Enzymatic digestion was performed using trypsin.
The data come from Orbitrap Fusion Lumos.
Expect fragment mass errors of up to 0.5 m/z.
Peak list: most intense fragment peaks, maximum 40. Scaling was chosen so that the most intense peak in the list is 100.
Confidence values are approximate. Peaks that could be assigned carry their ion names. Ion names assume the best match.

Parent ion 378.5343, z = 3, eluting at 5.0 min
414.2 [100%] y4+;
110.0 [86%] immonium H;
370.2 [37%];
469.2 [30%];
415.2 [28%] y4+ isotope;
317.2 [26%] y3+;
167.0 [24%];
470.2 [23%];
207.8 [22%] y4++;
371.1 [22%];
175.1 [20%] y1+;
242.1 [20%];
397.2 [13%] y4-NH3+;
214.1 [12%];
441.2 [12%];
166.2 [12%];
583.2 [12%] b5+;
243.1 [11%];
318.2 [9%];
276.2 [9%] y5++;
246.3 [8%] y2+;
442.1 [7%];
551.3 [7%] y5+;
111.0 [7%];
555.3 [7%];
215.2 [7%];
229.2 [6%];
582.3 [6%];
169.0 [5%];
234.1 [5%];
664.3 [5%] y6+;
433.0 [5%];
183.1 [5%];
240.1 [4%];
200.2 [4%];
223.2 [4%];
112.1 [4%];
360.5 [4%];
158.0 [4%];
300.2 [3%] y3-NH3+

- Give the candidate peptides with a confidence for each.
  [-17.0265]-QMQVLHPAAR [99%]

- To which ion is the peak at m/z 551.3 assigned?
  The peak at m/z 551.3 is assigned to y5+, which represents the last 5 residues (HPAAR), charge 1+.

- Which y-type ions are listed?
  y1, y2, y3, y4, y5 and y6.

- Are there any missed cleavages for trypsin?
  No missed sites.